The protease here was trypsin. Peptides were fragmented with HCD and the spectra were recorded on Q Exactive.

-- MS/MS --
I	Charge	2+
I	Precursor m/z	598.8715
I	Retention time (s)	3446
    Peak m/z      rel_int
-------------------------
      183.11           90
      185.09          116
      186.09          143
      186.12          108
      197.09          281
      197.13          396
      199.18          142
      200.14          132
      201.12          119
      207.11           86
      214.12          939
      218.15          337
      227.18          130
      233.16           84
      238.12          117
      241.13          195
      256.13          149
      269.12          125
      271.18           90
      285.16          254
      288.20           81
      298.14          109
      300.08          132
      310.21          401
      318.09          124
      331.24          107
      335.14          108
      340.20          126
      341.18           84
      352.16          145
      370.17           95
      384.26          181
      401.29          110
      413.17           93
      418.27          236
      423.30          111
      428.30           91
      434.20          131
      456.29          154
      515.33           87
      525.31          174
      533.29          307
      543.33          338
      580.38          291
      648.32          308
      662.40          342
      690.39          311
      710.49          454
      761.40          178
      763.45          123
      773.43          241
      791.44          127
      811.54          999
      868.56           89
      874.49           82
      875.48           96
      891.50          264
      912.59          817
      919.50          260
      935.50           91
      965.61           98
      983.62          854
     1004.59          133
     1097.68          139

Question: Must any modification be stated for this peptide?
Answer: No, none to report.

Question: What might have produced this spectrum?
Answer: VNATTIPVLLR
How sure: confident, 99%

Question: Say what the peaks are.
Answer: 186.09 = internal NA; 186.12 = a2; 197.09 = b2-NH3; 197.13 = internal PV; 199.18 = internal LL-CO; 214.12 = b2; 227.18 = internal LL; 271.18 = y2-NH3; 285.16 = b3; 288.20 = y2; 310.21 = internal IPV; 384.26 = y3-NH3; 401.29 = y3; 423.30 = internal IPVL; 580.38 = y5-NH3; 710.49 = y6; 811.54 = y7; 912.59 = y8; 965.61 = y9-H2O; 983.62 = y9; 1097.68 = y10

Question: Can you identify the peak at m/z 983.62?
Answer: m/z: 983.62 | Ion: y9 | Description: the last 9 residues (ATTIPVLLR), charge 1+

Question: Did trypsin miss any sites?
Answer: No.

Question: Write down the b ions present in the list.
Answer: b2 and b3.